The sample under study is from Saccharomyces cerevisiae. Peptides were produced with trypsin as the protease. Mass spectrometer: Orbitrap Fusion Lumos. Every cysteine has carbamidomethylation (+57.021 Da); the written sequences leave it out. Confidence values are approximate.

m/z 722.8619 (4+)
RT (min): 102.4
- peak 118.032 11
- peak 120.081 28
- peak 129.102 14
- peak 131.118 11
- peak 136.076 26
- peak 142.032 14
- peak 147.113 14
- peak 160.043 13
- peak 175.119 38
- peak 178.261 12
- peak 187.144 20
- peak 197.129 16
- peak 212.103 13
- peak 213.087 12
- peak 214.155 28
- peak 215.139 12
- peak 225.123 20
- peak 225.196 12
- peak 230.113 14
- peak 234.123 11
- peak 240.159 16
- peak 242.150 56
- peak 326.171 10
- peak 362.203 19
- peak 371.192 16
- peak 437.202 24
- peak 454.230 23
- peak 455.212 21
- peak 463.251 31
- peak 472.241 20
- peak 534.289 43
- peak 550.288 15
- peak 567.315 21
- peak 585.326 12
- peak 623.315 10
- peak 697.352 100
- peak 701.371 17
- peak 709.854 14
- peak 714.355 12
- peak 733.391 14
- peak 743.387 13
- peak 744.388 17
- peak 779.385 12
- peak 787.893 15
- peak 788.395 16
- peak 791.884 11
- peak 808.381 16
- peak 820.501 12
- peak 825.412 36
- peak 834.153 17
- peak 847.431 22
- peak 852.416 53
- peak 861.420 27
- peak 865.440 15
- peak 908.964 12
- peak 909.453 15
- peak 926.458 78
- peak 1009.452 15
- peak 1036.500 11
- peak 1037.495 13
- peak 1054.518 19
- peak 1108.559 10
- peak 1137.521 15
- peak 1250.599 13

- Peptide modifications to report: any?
  None to report.

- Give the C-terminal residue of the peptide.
  Lysine, K.

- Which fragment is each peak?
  [(129.102, "y1-H2O"), (136.076, "immonium Y"), (147.113, "y1"), (187.144, "internal TI-CO"), (197.129, "internal TI-H2O"), (212.103, "internal QT-H2O"), (214.155, "a2"), (215.139, "internal TI"), (225.123, "b2-NH3"), (230.113, "internal QT"), (242.150, "b2"), (362.203, "y3"), (371.192, "b3"), (454.230, "b4-H2O"), (455.212, "b4-NH3"), (463.251, "y4"), (472.241, "b4"), (534.289, "y5"), (567.315, "b5-H2O"), (585.326, "b5"), (623.315, "b11-H2O^2"), (697.352, "y6"), (787.893, "b14-H2O^2"), (788.395, "b14-H2O^2 isotope"), (808.381, "y7-NH3"), (825.412, "y7"), (852.416, "b15-H2O^2"), (861.420, "b15^2"), (908.964, "b16-H2O^2"), (909.453, "b16-NH3^2"), (926.458, "y8"), (1036.500, "y9-H2O"), (1037.495, "y9-NH3"), (1054.518, "y9"), (1108.559, "b10-H2O")]

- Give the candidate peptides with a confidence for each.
  QIETIQADLNHVTEELQTQYATSQK
How sure: firm, 99%

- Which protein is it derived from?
  Structural maintenance of chromosomes protein 2 (SMC2, P38989), residues 689 to 713.

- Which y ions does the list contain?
  y1, y3, y4, y5, y6, y7, y8 and y9.

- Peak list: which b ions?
  b2, b3, b4, b5 and b15.

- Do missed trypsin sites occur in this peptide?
  None present.